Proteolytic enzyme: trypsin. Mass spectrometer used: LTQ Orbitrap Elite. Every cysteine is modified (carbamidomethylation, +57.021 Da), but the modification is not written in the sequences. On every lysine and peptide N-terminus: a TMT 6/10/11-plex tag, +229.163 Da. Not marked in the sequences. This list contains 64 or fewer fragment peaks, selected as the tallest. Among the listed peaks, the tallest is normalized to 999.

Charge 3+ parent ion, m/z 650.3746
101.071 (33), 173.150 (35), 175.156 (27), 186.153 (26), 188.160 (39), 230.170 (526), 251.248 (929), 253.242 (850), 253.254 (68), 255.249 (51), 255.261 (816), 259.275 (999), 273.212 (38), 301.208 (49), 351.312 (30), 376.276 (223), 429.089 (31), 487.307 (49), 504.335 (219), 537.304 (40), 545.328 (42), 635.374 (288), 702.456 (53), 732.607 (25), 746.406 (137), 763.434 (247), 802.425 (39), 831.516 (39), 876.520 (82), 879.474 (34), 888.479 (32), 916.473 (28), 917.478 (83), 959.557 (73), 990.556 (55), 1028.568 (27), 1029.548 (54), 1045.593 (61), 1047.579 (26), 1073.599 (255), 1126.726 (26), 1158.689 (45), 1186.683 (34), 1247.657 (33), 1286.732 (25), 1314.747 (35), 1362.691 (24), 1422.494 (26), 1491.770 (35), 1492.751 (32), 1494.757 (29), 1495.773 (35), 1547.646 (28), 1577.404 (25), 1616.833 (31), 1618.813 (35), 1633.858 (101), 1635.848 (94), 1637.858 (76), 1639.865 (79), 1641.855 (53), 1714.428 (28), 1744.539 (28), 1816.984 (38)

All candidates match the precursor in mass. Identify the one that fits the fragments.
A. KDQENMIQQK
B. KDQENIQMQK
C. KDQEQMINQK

B

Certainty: 0.99
Matched peaks: whole tag at 230.170, y3 at 635.374, b5 at 1073.599, y4 at 763.434, y1 at 376.276, y2 at 504.335, y4-NH3 at 746.406, y5 at 876.520, b4 at 959.557, y6 at 990.556, b2 at 702.456, y2-NH3 at 487.307, a6 at 1158.689, b5²⁺ at 537.304, b7 at 1314.747, b6 at 1186.683, immonium Q at 101.071, y8 at 1247.657, y9 at 1362.691